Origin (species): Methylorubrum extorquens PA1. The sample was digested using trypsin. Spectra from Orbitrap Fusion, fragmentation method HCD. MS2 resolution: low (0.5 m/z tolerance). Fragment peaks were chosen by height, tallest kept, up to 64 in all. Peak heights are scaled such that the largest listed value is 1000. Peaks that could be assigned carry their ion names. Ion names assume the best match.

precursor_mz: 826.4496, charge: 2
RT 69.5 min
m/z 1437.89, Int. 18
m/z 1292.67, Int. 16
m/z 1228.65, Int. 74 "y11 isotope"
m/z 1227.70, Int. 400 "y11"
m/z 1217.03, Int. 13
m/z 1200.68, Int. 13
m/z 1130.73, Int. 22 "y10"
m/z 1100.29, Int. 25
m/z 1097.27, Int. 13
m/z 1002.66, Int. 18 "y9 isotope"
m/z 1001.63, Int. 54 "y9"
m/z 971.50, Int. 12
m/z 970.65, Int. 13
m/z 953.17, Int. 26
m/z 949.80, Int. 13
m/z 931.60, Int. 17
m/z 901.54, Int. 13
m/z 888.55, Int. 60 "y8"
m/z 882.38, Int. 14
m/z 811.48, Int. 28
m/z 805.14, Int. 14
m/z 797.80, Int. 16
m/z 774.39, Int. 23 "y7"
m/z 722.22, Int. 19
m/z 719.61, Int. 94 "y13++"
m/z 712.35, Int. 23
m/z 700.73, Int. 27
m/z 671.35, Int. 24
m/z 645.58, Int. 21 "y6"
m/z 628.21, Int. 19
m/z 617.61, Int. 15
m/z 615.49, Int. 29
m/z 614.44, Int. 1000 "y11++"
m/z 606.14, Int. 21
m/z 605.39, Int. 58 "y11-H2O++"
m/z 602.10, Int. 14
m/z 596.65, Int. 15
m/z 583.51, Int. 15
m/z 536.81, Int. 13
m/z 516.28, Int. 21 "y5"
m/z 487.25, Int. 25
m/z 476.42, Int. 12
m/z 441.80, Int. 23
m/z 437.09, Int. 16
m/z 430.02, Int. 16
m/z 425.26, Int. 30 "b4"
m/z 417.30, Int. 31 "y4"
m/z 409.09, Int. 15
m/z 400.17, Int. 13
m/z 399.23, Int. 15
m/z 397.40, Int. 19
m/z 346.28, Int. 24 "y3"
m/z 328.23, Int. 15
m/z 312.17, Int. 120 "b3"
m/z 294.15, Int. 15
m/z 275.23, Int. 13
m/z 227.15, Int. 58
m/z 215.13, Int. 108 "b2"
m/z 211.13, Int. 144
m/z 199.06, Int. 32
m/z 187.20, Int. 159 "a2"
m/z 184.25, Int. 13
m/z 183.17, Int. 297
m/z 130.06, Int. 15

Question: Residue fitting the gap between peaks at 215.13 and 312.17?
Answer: gap=97.04; residue=proline (P); residue mass=97.05

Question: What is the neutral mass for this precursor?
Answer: Subtract 1.00728 from the m/z and multiply the result by 2: 1650.885 Da.

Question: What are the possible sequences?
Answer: {"TLPIPELNEEVAAQK": "confident, 99%"}

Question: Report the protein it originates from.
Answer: ATPase (BK022_25865, A0A1S1NZU5), residues 183 to 197 (not unique: other genes encoding it, 1).

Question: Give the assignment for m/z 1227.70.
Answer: The peak at m/z 1227.70 is assigned to y11, which represents the last 11 residues (PELNEEVAAQK), charge 1+.

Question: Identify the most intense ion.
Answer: Peak m/z 614.44 -> y11++: the last 11 residues (PELNEEVAAQK), charge 2+.

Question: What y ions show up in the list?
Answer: y3, y4, y5, y6, y7, y8, y9, y10, y11 and y13.